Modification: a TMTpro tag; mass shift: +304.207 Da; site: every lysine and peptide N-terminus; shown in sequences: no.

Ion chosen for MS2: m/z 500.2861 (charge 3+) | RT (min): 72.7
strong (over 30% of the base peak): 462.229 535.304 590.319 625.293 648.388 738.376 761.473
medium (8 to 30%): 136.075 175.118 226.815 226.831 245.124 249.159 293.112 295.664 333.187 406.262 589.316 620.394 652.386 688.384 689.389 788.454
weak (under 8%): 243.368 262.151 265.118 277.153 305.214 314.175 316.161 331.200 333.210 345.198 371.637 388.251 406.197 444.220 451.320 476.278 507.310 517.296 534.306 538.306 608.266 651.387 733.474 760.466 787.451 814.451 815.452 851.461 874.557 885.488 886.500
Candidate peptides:
1. TELLLYEASR, very strong
Modifications: only the fixed ones
Theoretical neutral mass: 1497.8363 Da
Precursor mass error: +0.1 ppm
Matched intensity: 71%
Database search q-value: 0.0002
Protein: Thymidylate kinase (tmk, Q6MP28)
Residues: 67-76
Protein's organism: Bdellovibrio bacteriovorus
Measured neutral mass: 1497.836 Da
Order not shown by the fragments: none
What each peak is:
ion	m/z
y1	175.118
y2	262.151
y3	333.187
y4	462.229
y5	625.293
y6	738.376
y7	851.461
b1	406.262
b2	535.304
b3	648.388
b4	761.473
b5	874.557
y2-NH3	245.124
y3-NH3	316.161
y4-H2O	444.220
y5-NH3	608.266
b2-H2O	517.296
a2	507.310
a3	620.394
a4	733.474
internal LY-CO	249.159
internal YE-CO	265.118
internal LY	277.153
internal YE	293.112
internal LYE	406.197
immonium Y	136.075
intact tag	305.214

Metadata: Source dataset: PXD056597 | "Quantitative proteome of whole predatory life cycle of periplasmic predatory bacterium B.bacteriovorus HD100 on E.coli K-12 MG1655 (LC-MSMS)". Origin (species): Bdellovibrio bacteriovorus HD100. Sample details: strain: HD100 and K-12 MG1655; material: cell pellet; genotype: wild type; medium: Ca/HEPES buffer. The protein sample was treated with trypsin for digestion. MS used: Orbitrap Fusion Lumos.